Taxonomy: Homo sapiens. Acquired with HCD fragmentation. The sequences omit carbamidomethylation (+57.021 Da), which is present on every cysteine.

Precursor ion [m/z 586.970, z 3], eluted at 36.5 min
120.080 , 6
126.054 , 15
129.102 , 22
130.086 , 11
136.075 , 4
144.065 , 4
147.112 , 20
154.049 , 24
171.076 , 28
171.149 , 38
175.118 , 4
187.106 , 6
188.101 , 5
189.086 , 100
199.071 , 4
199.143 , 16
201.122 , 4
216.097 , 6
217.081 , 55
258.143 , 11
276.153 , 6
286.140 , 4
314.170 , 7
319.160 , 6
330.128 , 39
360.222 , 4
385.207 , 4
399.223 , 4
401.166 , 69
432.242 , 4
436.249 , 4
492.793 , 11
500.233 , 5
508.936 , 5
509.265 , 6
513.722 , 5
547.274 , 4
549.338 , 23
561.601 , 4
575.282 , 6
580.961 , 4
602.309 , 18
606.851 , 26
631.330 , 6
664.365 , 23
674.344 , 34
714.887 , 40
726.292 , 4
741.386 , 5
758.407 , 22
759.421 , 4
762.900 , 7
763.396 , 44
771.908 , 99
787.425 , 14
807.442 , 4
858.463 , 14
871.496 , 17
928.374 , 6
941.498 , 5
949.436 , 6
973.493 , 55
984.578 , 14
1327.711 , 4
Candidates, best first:
  SENTDDLLLRPTQEK [90%]
Modified residues: none; Backbone bonds with an ion: 11 of 14; Protein: Hepatic triacylglycerol lipase (LIPC, P11150); Species: Homo sapiens; Precursor neutral mass: 1757.888 Da
Identified fragments: 129.102: y1-H2O | 130.086: y1-NH3 | 147.112: y1 | 188.101: NT-CO internal | 189.086: a2 | 199.071: b2-H2O | 216.097: NT internal | 217.081: b2 | 258.143: y2-H2O | 276.153: y2 | 436.249: y7++ | 492.793: y8++ | 549.338: y9++ | 580.961: precursor-H2O+++ | 602.309: y5 | 606.851: y10++ | 664.365: y11++ | 714.887: y12++ | 741.386: y6-NH3 | 758.407: y6 | 762.900: y13-H2O++ | 763.396: y13-NH3++ | 771.908: y13++ | 871.496: y7 | 984.578: y8 | 1327.711: y11